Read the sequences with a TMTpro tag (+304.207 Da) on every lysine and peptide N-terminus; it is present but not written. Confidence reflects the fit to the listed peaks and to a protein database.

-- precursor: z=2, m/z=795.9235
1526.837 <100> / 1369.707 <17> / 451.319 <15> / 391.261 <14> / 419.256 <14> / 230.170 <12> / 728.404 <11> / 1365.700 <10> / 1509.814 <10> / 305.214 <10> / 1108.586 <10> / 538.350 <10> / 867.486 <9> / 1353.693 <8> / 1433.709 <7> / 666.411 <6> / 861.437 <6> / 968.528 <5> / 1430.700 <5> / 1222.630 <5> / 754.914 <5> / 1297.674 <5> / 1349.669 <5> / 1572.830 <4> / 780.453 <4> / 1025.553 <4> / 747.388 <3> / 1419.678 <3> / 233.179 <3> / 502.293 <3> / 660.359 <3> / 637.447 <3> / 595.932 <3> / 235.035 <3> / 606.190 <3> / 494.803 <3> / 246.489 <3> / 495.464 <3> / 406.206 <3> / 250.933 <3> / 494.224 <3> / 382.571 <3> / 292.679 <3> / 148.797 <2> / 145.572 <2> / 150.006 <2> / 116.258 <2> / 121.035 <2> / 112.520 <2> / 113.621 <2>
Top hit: NM[Oxidation]GTSNQSK
Certainty: 99%
Formula: C52[13C]14H113N15[15N]4O23S
Monoisotopic mass: 1589.8329 Da
Precursor error: -0.3 ppm
Matched intensity: 31%
Bond coverage: 8 of 8
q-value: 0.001
Source protein: Microtubule-associated protein (Map4, A0A0G2JFH2)
Protein positions: 512-520
Organism: Mus musculus
Precursor neutral mass: 1589.832 Da
Annotation: 451.32 y1, 538.35 y2, 666.41 y3, 780.45 y4, 867.49 y5, 968.53 y6, 1025.55 y7, 419.26 b1, 1108.59 y8-CH4SO, 502.29 b2-CH4SO, 660.36 b4-CH4SO, 747.39 b5-CH4SO, 861.44 b6-CH4SO, 391.26 a1, 305.21 tag ion

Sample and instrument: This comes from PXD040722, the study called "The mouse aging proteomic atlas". The sample was prepared from Mus musculus. The sample: strain: C57BL/6J; genotype: wild type; mixed in run: ages 6, 15, 24 and 30 months. Proteins were subjected to digestion with trypsin. Measured on Orbitrap Fusion Lumos.